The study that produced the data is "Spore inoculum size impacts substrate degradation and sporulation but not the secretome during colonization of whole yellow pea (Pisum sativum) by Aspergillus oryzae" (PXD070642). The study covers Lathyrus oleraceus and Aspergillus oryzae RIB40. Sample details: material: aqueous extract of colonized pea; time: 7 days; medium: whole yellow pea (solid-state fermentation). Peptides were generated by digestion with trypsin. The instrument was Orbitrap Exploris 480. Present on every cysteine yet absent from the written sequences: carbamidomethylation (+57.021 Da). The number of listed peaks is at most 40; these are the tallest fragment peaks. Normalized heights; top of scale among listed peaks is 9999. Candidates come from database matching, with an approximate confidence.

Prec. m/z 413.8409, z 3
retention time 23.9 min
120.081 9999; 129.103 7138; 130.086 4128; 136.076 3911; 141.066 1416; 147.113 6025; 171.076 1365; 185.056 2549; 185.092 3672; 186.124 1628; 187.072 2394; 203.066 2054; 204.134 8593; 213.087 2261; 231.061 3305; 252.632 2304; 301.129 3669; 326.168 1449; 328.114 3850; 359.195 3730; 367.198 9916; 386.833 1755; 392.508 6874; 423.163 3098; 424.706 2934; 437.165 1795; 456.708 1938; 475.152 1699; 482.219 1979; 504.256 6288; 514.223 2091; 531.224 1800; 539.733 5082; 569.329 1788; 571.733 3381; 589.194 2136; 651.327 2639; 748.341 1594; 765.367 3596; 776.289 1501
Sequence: PDDM(+15.99)NFHYGK (almost certain)
Mods: oxidation on M4 | Formula: C54H74N14O18S | Explained intensity: 85% | Backbone bonds with an ion: 9 of 9 | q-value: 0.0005 | Observed mass: 1238.501 Da | Order taken from the database: none
Ion assignments:
147.113: y1
204.134: y2
367.198: y3
504.256: y4
252.632: y4(2+)
651.327: y5
326.168: y5(2+)
765.367: y6
456.708: y7(2+)
514.223: y8(2+)
571.733: y9(2+)
213.087: b2
328.114: b3
475.152: b4
589.194: b5
437.165: b7(2+)
129.103: y1-H2O
130.086: y1-NH3
186.124: y2-H2O
748.341: y6-NH3
424.706: y7-CH4SO(2+)
482.219: y8-CH4SO(2+)
539.733: y9-CH4SO(2+)
185.092: a2
392.508: precursor-CH4SO(3+)
203.066: internal DD-CO
231.061: internal DD
301.129: internal HY
120.081: Imm-F
136.076: Imm-Y